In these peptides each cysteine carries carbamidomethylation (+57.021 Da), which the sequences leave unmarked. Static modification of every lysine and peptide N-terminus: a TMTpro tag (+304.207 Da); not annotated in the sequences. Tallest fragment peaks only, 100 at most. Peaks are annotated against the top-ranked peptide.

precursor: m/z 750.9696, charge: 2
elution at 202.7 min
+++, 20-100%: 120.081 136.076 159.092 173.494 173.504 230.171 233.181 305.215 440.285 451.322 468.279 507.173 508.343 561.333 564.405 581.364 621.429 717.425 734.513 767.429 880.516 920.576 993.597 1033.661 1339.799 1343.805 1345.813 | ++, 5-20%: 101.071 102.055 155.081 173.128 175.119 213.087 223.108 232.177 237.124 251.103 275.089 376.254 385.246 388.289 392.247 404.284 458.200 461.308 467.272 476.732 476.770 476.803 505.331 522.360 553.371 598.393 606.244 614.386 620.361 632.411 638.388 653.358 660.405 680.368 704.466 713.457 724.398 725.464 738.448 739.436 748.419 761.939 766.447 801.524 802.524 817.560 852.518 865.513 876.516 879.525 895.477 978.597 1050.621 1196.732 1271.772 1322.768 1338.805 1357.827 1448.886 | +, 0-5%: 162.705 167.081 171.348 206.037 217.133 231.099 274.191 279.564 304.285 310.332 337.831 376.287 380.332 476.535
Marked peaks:
- y1 +K, 451.32
- y2 +G, 508.34
- y3 +I, 621.43
- y4 +I, 734.51
- y6 +GE, 920.58
- y7 +I, 1033.66
- b1 +Y, 468.28
- b2 +I, 581.36
- b3 +G, 638.39
- b4 +E, 767.43
- b5 +I, 880.52
- b6 +I, 993.60
- b7 +G, 1050.62
- a1, 440.29
- a2, 553.37
- a4, 739.44
- a5, 852.52
- imm. E, 102.06
- imm. Y, 136.08
- cleaved tag, 305.22
Ranking:
1. YIGEIIGK (0.99)
Error: +2.5 ppm; Explained intensity: 44%; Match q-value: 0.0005; From protein: ATP synthase F(0) complex subunit g, mitochondrial (Atp5mg, Q9CPQ8); Position in protein: 88-95; Specificity: one end was not made by the enzyme; Order taken from the database: none

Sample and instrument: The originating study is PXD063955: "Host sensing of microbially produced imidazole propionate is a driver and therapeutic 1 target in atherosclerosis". organism=Mus musculus. Digestion of the proteins employed trypsin. Instrument = Orbitrap Fusion; fragmentation = HCD.